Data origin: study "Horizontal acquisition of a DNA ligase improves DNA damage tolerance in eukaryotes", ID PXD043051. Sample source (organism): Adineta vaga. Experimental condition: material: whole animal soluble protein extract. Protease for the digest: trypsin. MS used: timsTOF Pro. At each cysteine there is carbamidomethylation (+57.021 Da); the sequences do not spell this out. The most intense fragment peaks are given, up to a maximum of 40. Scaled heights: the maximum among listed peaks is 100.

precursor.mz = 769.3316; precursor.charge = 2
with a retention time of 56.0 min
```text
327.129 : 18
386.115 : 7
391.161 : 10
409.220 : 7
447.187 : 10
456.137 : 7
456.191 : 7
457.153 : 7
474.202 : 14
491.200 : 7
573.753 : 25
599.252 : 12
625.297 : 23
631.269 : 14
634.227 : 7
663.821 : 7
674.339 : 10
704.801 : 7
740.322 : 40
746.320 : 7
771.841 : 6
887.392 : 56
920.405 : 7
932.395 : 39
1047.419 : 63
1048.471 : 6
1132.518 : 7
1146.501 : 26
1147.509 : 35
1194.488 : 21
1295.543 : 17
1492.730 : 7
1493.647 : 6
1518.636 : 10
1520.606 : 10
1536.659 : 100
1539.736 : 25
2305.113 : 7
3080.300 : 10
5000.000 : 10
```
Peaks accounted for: 1047.419: y8+; 887.392: y7+; 740.322: y6+; 625.297: y5+; 1194.488: y9+; 327.129: b3-NH3+; 1295.543: y10+; 474.202: b4-NH3+; 634.227: b5-NH3+; 409.220: y3+
Candidates, best first:
1) QNTFCFDSESFR (90%)
Chemical formula: C66H92N18O23S
Calculated mass: 1536.6303 Da
Error: +11.9 ppm
Matched intensity: 37%
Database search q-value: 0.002
Likely co-fragmented peptide: AGFDPEDMFHTNR (2+), giving 391.161: b4+; 674.339: y5+; 920.405: y7+; 1146.501: y9+